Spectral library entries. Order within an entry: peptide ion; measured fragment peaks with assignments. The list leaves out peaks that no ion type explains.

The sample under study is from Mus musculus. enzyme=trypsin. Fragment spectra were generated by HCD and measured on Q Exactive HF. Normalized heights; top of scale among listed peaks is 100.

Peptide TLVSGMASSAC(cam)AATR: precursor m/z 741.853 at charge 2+
104.053   8 = imm(M)
175.119   37 = y1
185.165   7 = int. LV-CO
187.108   17 = int. VS
187.144   80 = a2
213.159   7 = int. LV
215.139   97 = b2
276.167   6 = y2
314.206   15 = b3
347.140   8 = int. SGMA
578.266   9 = y5
649.307   15 = y6
736.337   22 = y7
823.370   71 = y8
894.407   72 = y9
1025.446   19 = y10
1082.474   44 = y11
1169.502   100 = y12
1268.563   31 = y13
ID confidence: secure

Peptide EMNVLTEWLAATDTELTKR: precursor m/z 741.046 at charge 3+
157.134   12 = int. LA-CO
159.091   20 = imm(W)
175.119   20 = y1
185.127   11 = int. LA
186.123   17 = int. NV-CO
197.128   12 = int. LT-H2O
203.102   27 = int. TE-CO
214.119   10 = int. NV
215.138   10 = int. LT
231.098   18 = int. TE
233.095   26 = a2
243.079   21 = b2-H2O
261.091   12 = b2
357.122   68 = b3-H2O
375.133   22 = b3
417.176   20 = int. TEW
456.190   21 = b4-H2O
530.263   18 = int. LTEW
553.298   10 = y10(2+)
702.877   11 = y12(2+)
703.376   17 = y12(2+) 13C
747.433   23 = y6
767.400   10 = y13(2+)
817.925   17 = y14(2+)
862.468   21 = y7
874.466   21 = y15(2+)
963.510   49 = y8
1034.548   70 = y9
1087.573   9 = y10-H2O
1105.583   100 = y10
1218.667   41 = y11
1404.745   19 = y12
ID confidence: secure

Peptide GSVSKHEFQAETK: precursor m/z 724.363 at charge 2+
129.102   100 = y1-H2O
130.086   17 = y1-NH3
147.113   20 = y1
216.135   41 = a3
226.118   30 = b3-H2O
248.161   54 = y2
359.193   15 = y3-H2O
448.235   17 = y4
578.303   20 = b6-H2O
651.318   21 = b12(2+)
715.856   35 = precursor-NH3(2+)
852.410   27 = y7
989.477   71 = y8
1200.552   23 = b11
1204.598   19 = y10
ID confidence: secure